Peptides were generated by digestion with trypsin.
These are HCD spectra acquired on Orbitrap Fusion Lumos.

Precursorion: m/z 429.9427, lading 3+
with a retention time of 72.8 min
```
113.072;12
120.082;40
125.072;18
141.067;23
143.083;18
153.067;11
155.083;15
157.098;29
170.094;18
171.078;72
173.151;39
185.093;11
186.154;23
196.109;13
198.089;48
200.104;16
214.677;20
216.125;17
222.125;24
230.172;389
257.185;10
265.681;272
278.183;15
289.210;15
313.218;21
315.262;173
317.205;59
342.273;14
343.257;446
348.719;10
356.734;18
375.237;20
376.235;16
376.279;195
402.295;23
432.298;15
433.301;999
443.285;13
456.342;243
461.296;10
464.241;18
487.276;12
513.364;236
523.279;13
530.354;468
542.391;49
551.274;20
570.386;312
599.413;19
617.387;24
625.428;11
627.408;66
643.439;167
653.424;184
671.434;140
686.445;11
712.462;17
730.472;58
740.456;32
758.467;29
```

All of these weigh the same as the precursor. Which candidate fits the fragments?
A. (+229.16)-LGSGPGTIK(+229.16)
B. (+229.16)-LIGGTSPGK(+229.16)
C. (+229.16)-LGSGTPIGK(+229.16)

The answer is B, (+229.16)-LIGGTSPGK(+229.16). Matching the b and y ions to the spectrum gives 2 for A, 11 for B and 4 for C.

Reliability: secure, 99%
Assigned peaks:
376.28: y1+ +K(+229.16)
433.30: y2+ +G
530.35: y3+ +P
265.68: y3++
617.39: y4+ +S
343.26: b1+ +(+229.16)-L
456.34: b2+ +I
513.36: b3+ +G
570.39: b4+ +G
671.43: b5+ +T
758.47: b6+ +S
653.42: b5-H2O+
740.46: b6-H2O+
315.26: a1+
542.39: a4+
643.44: a5+
730.47: a6+
155.08: int PG
157.10: int SP-CO
185.09: int SP
230.17: intact tag